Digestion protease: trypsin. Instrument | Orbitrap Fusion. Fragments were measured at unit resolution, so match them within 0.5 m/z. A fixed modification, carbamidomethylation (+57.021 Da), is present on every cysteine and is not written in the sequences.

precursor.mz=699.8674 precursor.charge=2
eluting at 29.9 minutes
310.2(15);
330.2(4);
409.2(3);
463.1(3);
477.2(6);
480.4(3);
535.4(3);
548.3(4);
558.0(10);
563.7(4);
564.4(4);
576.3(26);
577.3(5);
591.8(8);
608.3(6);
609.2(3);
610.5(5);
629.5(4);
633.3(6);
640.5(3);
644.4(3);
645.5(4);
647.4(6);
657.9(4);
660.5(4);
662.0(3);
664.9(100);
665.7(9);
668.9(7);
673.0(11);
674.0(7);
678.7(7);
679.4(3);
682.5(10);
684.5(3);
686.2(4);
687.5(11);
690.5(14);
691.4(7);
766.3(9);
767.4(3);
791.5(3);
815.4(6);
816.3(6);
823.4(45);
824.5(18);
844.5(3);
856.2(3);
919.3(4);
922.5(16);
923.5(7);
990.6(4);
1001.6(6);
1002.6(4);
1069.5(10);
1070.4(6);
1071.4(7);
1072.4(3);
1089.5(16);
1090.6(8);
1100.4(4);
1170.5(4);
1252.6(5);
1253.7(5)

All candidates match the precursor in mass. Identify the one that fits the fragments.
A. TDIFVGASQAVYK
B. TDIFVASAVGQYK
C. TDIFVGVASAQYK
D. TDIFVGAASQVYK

Choice A, TDIFVGASQAVYK. How many b and y ions does each candidate match? 19 for A, 13 for B, 13 for C and 15 for D.

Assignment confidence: almost certain, 99%
Marked peaks: 823.4 = y8, 576.3 = b5, 824.5 = y8 iso1, 922.5 = y9, 1089.5 = b11, 310.2 = y2, 1069.5 = y10, 766.3 = y7, 1090.6 = b11 iso1, 591.8 = y11(2+), 1071.4 = b11-H2O, 923.5 = y9 iso1, 608.3 = y5, 477.2 = b4, 1070.4 = y10 iso1, 633.3 = b6, 1252.6 = b12, 577.3 = b5 iso1, 1253.7 = b12 iso1, 548.3 = a5, 990.6 = b10, 919.3 = b9, 330.2 = b3, 1072.4 = b11-H2O iso1, 409.2 = y3, 767.4 = y7 iso1, 791.5 = b8, 480.4 = y4, 609.2 = y5 iso1